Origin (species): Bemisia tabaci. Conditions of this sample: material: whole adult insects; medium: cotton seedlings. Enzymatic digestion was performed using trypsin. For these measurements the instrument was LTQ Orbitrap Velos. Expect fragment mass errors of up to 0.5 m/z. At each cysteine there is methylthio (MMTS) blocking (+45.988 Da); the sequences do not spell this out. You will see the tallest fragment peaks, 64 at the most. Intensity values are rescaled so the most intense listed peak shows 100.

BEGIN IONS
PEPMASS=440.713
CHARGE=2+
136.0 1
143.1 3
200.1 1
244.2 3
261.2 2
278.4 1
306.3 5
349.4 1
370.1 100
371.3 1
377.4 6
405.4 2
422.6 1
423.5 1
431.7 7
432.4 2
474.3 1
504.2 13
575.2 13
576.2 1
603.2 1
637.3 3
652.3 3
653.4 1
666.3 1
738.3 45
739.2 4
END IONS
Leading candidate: AAYAPEMK
Probability: 0.99
Modified residues: none
Formula: C39H61N9O12S
Theoretical neutral mass: 879.4160 Da
Share of listed intensity explained: 89%
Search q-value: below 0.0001
Protein's organism: Bemisia tabaci
Precursor neutral mass: 879.411 Da
Assignments: 504.2 (y4+); 575.2 (y5+); 738.3 (y6+); 370.1 (y6++); 405.4 (y7++); 143.1 (b2+); 306.3 (b3+); 377.4 (b4+); 431.7 (precursor-H2O++); 576.2 (y5+ isotope); 739.2 (y6+ isotope)